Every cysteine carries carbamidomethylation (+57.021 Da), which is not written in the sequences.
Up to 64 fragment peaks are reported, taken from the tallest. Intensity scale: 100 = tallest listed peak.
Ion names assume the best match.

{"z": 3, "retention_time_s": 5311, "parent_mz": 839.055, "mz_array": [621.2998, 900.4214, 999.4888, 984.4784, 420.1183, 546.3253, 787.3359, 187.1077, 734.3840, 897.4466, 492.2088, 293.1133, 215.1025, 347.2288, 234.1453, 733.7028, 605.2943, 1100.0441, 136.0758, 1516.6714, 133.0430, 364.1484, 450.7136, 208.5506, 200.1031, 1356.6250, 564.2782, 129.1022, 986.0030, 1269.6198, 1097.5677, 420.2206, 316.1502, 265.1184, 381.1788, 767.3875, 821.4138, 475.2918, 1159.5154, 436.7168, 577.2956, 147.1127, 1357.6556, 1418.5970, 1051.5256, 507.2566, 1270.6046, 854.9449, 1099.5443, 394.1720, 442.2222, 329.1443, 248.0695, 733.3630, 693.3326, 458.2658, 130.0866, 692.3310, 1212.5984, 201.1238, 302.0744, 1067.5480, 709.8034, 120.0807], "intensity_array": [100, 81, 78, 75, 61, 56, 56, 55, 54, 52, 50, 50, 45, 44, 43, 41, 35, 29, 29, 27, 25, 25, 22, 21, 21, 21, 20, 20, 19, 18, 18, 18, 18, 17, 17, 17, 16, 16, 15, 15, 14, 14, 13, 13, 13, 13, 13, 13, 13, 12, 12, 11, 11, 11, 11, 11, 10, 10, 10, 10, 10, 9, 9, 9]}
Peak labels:
- 147.11: y_1
- 234.15: y_2
- 420.22: y_3
- 507.26: y_4
- 564.28: y_5
- 621.30: y_6
- 734.38: y_7
- 897.45: y_8
- 984.48: y_9
- 1097.57: y_10
- 1212.60: y_11
- 1269.62: y_12
- 1516.67: y_14
- 787.34: b_7
- 394.17: b_7^2
- 900.42: b_8
- 450.71: b_8^2
- 999.49: b_9
- 1159.52: b_10
- 1418.60: b_13
- 709.80: b_13^2
- 129.10: y_1-H2O
- 130.09: y_1-NH3
- 201.12: internal-LS
- 248.07: internal-CS
- 316.15: internal-DLS
- 420.12: internal-CSGD
- 120.08: Imm-F
- 133.04: Imm-C(cam)
- 136.08: Imm-Y
Leading candidate: SAFHDTQLVCSGDLSYLGGSWSK
Est. probability: 99%
Modifications: only the fixed ones | Molecular formula: C110H163N29O37S | Explained intensity: 55% | Bonds covered: 16 of 22 | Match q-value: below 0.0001 | Protein match: ABC transporter I family member 19 (ABCI19, Q3EDJ0) | Protein's organism: Arabidopsis thaliana | Order taken from the database: S1-Q7

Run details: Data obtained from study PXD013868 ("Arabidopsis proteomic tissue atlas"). Material from Arabidopsis thaliana was analysed. The digestion used trypsin. The instrument was Q Exactive HF, and the fragmentation method was HCD.